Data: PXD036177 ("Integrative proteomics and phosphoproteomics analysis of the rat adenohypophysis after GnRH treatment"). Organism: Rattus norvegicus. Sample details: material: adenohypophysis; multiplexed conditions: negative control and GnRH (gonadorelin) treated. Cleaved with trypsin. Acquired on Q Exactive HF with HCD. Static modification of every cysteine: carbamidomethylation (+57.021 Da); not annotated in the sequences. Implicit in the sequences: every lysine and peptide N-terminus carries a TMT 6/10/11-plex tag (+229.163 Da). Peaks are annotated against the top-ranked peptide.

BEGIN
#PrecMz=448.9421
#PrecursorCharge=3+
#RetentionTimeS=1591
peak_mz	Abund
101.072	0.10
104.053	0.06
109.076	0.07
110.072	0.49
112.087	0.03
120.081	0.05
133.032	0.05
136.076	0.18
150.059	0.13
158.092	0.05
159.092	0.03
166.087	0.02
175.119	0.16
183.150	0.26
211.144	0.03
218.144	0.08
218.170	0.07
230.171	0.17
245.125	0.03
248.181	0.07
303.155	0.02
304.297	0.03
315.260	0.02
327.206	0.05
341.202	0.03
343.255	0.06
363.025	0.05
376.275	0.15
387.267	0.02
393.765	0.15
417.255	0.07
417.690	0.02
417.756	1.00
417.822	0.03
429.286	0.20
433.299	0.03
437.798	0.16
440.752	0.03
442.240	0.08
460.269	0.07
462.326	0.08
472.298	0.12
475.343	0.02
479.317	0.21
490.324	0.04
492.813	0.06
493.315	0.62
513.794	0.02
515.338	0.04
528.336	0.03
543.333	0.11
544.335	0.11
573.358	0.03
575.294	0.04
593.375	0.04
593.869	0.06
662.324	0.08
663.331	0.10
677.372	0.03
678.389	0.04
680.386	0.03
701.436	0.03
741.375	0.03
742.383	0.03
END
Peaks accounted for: 150.059 y1, 393.765 b3²⁺, 429.286 b4²⁺, 493.315 b5²⁺, 101.072 imm(Q), 104.053 imm(M), 230.171 intact tag
First choice: KAQAQPIM - 90%
Modified residues: only the fixed ones | Monoisotopic mass: 1343.8001 Da | Precursor error: +3.3 ppm | Observed mass: 1343.804 Da
Looks chimeric with: LEAHSDWVR (3+, m/z 447.91): 175.119 y1, 460.269 y3, 472.298 b2, 543.333 b3, 575.294 y4, 662.324 y5